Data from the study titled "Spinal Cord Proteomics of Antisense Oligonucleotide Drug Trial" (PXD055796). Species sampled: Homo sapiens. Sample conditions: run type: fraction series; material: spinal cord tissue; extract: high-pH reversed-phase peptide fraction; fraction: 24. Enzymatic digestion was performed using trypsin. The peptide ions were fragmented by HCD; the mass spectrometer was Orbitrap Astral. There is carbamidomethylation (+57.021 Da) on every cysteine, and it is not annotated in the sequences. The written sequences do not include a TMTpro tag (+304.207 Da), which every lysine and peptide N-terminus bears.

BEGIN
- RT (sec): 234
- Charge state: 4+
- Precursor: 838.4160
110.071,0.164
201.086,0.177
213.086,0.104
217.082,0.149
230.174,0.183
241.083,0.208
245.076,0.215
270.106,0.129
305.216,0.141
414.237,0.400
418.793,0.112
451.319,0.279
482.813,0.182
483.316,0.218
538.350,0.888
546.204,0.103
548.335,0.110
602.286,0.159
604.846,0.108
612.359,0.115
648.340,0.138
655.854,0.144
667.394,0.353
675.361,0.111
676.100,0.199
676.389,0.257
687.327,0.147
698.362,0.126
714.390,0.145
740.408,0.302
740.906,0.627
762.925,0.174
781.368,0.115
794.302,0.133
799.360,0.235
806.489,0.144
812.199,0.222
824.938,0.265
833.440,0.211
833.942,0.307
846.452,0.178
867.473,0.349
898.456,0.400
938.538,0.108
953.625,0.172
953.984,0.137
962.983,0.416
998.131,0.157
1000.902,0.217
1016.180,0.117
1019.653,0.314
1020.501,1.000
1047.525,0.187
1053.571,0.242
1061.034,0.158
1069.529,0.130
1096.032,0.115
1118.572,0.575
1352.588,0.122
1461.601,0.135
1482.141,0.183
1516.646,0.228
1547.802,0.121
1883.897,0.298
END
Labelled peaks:
201.086	int EA
217.082	int SE
245.076	int DE
305.216	whole tag
418.793	b2++
451.319	y1
483.316	b3++
538.350	y2
612.359	b5++
667.394	y3
676.389	b6++
740.906	b7++
824.938	b9-H2O++
833.942	b9++
867.473	y5
898.456	b10++
953.984	b11-H2O++
962.983	b11++
1020.501	b12++
1061.034	b13-H2O++
Suggested sequence: KVEEEQEADEEDVSEEEAESK [confident, 99%]
Modified residues: only the fixed ones
Precursor mass error: -0.2 ppm
Matched intensity: 45%
Source protein: Thioredoxin-related transmembrane protein 1 (TMX1, Q9H3N1)
Residues: 234-254
Taxon: Homo sapiens
Measured neutral mass: 3349.635 Da
Residues the ladder does not order: K1-V2, A8-D9, V13-E16, E17-A18